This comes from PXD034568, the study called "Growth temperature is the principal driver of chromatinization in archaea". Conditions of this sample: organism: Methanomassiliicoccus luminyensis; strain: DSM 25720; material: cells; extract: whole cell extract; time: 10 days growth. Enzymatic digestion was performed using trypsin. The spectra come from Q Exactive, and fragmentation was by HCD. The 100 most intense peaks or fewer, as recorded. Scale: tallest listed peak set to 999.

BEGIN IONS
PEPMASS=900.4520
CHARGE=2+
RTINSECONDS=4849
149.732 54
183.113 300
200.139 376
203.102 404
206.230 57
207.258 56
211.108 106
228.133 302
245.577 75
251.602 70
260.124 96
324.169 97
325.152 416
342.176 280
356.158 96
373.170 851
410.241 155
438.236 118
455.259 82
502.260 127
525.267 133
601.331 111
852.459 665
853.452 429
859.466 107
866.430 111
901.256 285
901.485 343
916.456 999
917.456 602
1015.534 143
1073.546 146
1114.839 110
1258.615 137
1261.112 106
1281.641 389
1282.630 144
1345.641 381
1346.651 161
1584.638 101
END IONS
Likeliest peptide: QVNISGEGVPAM(ox)VGSGPGK
Assignment confidence: probable, 90%
Other candidates: none
Modified residues: oxidation on M12 | Monoisotopic mass: 1798.8883 Da | Precursor error: +0.6 ppm | Bonds covered: 8 of 18 | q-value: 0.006 | Protein: McrD (methyl-coenzyme M reductase operon protein D) (mcrD, A0AAT8XUI9) | Stretches of unproven order: Q1-V2, G6-G8, P10-M12, G14-K19
Interpreted peaks:
- y6, 502.260
- y7 +V, 601.331
- y10 +PAM(ox), 916.456
- y11 +V, 1015.534
- y14 +GEG, 1258.615
- y15 +S, 1345.641
- b2 +QV, 228.133
- b3 +N, 342.176
- b4 +I, 455.259
- y10-CH4SO, 852.459
- y15-CH4SO, 1281.641
- b2-NH3, 211.108
- b3-H2O, 324.169
- b3-NH3, 325.152
- b4-NH3, 438.236
- b5-NH3, 525.267
- b9-H2O, 866.430
- a2, 200.139
- y10 M+1, 917.456
- y15 M+1, 1346.651